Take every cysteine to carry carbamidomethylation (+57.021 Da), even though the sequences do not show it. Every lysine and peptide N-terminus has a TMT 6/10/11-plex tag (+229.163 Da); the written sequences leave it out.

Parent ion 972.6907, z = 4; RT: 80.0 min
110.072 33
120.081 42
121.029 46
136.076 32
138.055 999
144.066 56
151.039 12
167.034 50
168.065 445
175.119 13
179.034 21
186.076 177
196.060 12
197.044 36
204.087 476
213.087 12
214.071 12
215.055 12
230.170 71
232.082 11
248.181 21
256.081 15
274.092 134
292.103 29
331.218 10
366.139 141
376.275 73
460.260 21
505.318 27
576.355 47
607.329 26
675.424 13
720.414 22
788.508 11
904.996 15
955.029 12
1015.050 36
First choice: no peptide assigned
Measured neutral mass: 3886.734 Da

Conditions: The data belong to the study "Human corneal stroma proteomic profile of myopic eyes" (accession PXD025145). Origin (species): Homo sapiens. Conditions of this sample: run type: fraction series; material: corneal stroma tissue (surgical lenticule); clinical group: myopia; tmt channels: low myopia (3 pools) and high myopia (3 pools); fraction: fraction 8. The protease used was trypsin. Which instrument and fragmentation? Q Exactive and HCD.